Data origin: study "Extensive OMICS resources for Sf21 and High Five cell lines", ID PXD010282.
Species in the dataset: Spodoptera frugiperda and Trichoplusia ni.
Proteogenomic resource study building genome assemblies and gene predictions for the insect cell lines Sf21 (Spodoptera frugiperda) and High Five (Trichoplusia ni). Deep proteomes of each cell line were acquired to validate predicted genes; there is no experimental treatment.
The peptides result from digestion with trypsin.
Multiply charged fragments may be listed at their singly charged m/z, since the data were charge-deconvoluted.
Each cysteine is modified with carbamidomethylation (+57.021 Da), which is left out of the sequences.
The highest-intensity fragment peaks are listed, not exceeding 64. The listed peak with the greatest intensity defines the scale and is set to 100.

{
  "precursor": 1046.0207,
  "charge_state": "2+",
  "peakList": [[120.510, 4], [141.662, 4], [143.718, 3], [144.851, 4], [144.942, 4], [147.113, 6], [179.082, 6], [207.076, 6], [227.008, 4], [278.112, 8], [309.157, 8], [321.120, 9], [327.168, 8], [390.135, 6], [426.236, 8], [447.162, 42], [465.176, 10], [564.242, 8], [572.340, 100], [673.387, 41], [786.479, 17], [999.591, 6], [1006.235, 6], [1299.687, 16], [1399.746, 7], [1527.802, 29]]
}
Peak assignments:
* 147.11 = y1 +K
* 572.34 = y5
* 673.39 = y6 +T
* 786.48 = y7 +L
* 999.59 = y9 +NV
* 1299.69 = y12 +NEG
* 1527.80 = y14 +EV
* 207.08 = b1 +[+43.0058]-Y
* 321.12 = b2 +N
* 465.18 = b4 +SG
* 564.24 = b5 +V
* 447.16 = b4-H2O
* 179.08 = a1
* 309.16 = int(PTQ-H2O)
* 327.17 = int(PTQ)
* 426.24 = int(PTQV)
First choice: [+43.0058]-YNSGVEVNEGNVLTPTQVK
Confidence in the match: highly likely
PTMs: carbamylation on the N-terminus | Elemental formula: C89H143N25O33 | Calculated monoisotopic mass: 2090.0280 Da | Precursor error: -0.6 ppm | Cleavages seen: 10 of 18 | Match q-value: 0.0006 | Taxon: Trichoplusia ni | Precursor neutral mass: 2090.027 Da | Order not fixed by the main ion series: S3-G4, E6-V7, N8-G10, N11-V12, P15-V18